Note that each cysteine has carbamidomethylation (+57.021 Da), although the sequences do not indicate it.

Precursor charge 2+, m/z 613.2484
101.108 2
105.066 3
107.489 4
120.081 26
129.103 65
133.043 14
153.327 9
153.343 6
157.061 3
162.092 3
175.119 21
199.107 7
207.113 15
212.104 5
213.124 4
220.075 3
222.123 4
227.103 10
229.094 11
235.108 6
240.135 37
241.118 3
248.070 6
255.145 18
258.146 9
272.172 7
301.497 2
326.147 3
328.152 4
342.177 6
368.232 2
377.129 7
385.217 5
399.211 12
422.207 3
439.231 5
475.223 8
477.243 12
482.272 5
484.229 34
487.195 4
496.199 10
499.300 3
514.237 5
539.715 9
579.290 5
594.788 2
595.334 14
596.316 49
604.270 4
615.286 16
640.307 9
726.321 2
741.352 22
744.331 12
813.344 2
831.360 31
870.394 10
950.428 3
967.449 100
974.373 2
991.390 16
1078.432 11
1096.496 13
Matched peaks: 175.119 -> y1 +R; 399.211 -> y3 +SH; 514.237 -> y4 +D; 615.286 -> y5 +T; 744.331 -> y6 +E; 831.360 -> y7 +S; 991.390 -> y8 +C; 496.199 -> y8(2+); 1078.432 -> y9 +S; 539.715 -> y9(2+); 235.108 -> b2 +FS; 726.321 -> y6-H2O; 813.344 -> y7-H2O; 974.373 -> y8-NH3; 487.195 -> y8-H2O(2+); 377.129 -> b3-H2O; 207.113 -> a2; 120.081 -> imm. F; 133.043 -> imm. C(cam)
Candidates: {"FSCSETDSHR": "99%"}
Mods: only the fixed ones
Chemical formula: C48H72N16O20S
Calculated monoisotopic mass: 1224.4830 Da
Precursor error: -0.6 ppm
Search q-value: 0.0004
Source protein: carnitine O-palmitoyltransferase (CPT1A, Q6B842)
Location: 737-746
Order taken from the database: S8-H9

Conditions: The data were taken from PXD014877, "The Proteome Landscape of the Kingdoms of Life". The peptides result from digestion with trypsin. Peptides were fragmented with HCD and the spectra were recorded on Q Exactive.